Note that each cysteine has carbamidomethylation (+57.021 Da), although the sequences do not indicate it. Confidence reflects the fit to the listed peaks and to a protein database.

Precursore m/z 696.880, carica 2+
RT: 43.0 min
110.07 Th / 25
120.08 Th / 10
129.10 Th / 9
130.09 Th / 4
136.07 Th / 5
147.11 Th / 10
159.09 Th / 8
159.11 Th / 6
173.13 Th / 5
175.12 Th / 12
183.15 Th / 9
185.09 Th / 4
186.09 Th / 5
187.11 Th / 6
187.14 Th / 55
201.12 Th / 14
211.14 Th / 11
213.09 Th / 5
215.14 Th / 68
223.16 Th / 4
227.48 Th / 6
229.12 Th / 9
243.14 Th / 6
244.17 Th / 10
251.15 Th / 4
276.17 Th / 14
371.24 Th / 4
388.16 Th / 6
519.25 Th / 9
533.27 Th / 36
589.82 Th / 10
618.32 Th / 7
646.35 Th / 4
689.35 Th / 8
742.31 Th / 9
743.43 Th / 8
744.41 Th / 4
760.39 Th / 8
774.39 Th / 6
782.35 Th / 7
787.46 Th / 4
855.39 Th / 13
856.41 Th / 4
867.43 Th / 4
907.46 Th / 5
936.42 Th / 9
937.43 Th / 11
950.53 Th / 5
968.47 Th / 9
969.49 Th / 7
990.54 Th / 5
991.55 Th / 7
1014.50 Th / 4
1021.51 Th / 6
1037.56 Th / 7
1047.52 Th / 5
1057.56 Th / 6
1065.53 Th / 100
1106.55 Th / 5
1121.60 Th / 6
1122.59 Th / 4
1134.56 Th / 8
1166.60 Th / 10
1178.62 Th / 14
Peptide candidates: no peptide assigned
Observed mass: 1391.745 Da

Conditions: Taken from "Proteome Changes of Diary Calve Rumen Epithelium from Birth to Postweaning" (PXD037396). The biological material was derived from Bos taurus. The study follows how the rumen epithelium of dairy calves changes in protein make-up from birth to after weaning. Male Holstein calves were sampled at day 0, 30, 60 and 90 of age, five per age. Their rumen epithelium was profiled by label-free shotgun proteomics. Cleaved with trypsin. How were the spectra acquired? On Q Exactive HF, using HCD.